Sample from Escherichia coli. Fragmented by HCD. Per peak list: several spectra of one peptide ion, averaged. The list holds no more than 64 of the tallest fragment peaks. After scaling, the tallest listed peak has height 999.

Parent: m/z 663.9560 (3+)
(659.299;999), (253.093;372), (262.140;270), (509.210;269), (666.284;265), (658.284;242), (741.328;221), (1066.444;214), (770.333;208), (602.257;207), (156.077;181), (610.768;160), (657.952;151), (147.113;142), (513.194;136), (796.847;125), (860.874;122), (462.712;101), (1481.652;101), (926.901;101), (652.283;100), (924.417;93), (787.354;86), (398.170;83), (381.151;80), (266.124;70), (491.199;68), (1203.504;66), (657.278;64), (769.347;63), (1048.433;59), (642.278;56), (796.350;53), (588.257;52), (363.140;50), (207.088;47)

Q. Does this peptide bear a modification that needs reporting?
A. Yes, the peptide has deamidation on N2.

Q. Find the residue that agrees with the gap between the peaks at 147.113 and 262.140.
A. The observed gap, 115.027, agrees with the residue mass of aspartate (D), 115.027.

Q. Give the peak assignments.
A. [(147.113, "y1"), (262.140, "y2"), (659.299, "y6"), (787.354, "y7"), (924.417, "y8"), (462.712, "y8 2+"), (642.278, "y11 2+"), (1481.652, "y13"), (741.328, "y13 2+"), (926.901, "y16 2+"), (253.093, "b2"), (381.151, "b3"), (509.210, "b4"), (1066.444, "b9"), (1203.504, "b10"), (602.257, "b10 2+"), (666.284, "b11 2+"), (769.347, "y7-H2O"), (770.333, "y7-NH3"), (796.350, "y14-H2O 2+"), (796.847, "y14-NH3 2+"), (860.874, "y15-NH3 2+"), (363.140, "b3-H2O"), (491.199, "b4-H2O"), (588.257, "b5-H2O"), (1048.433, "b9-H2O"), (657.278, "b11-H2O 2+"), (657.952, "parent-H2O 3+"), (658.284, "parent-NH3 3+"), (266.124, "HQ internal"), (398.170, "PGNE internal"), (513.194, "PGNED internal")]

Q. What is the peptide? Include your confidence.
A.
- HN(+0.98)QQPTETEHQPGNEDK	very high, 99%